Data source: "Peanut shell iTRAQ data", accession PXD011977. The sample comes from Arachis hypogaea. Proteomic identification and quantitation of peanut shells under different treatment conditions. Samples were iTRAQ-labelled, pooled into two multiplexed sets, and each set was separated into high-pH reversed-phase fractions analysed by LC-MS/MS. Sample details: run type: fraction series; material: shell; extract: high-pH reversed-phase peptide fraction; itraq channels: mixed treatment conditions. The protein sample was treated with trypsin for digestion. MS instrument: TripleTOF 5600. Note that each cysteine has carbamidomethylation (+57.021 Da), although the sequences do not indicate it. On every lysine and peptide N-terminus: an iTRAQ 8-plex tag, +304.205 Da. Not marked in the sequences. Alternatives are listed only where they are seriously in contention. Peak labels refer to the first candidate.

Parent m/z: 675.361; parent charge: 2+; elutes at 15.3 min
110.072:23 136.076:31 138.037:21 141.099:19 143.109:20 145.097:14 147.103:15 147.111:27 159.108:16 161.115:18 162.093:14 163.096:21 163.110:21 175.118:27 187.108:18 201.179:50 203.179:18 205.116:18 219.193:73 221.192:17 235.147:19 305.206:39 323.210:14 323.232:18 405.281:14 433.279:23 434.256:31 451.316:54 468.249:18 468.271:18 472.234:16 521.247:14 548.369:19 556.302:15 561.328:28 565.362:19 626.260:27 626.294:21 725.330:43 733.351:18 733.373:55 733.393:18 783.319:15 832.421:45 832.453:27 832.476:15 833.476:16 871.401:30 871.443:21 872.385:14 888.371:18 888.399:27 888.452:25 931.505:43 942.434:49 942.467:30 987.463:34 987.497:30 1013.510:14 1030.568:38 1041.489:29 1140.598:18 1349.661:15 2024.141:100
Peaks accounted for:
187.11  y2-H2O
205.12  y2
405.28  a1
433.28  b1
561.33  b2
733.37  b4
832.45  b5
931.51  b6
1030.57  b7
Suggested sequence: QQGDVVVDSV, probability 0.99
Theoretical neutral mass: 1348.7141 Da; Explained intensity: 16%; Bonds covered: 7 of 9; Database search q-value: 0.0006; Species: Arachis hypogaea; Observed mass: 1348.707 Da; Residues whose order the peaks leave open: G3-D4, S9-V10